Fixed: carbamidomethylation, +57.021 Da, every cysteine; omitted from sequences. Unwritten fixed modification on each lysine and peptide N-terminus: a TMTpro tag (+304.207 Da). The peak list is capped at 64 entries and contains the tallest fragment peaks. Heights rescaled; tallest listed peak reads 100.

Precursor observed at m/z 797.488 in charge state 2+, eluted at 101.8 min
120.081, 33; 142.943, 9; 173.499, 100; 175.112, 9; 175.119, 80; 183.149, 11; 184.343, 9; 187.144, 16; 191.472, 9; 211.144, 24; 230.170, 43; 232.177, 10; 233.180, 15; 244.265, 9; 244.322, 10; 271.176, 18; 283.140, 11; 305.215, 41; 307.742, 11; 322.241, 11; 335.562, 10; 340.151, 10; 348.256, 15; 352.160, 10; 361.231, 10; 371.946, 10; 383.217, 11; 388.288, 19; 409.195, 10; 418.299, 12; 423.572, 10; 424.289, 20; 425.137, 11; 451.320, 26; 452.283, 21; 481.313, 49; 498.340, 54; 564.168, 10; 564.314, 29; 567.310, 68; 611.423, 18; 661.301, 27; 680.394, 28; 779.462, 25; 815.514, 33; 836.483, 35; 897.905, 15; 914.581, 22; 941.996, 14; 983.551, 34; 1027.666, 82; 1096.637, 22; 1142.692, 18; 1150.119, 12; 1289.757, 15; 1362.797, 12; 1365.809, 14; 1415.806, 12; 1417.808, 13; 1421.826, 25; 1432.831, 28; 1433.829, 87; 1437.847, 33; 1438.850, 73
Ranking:
#1 FDLVGFIPLLR (confident)
Modified residues: only the fixed ones
Molecular formula: C72[13C]7H125N15[15N]2O17
Source protein: Protein VAC14 homolog (Vac14, Q80W92)
Residues: 171-181
Stretches of unproven order: P8-L10
Identified fragments: immonium F 120.081, y(1) 175.119, IP-28 internal 183.149, IP internal 211.144, y(2)-17 271.176, tag ion 305.215, a(1) 424.289, b(1) 452.283, y(4)-17 481.313, y(4) 498.340, b(2) 567.310, y(5) 611.423, b(3) 680.394, b(4) 779.462, y(7) 815.514, b(5) 836.483, y(8) 914.581, b(6) 983.551, y(9) 1027.666, b(7) 1096.637, y(10) 1142.692

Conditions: The sample is from Rattus norvegicus. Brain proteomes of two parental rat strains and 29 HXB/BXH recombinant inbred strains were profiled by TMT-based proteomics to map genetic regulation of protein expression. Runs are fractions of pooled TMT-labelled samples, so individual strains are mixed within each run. Recorded for this sample: material: whole brain. For digestion, trypsin was used. Instrument: Orbitrap Fusion; fragmentation: HCD.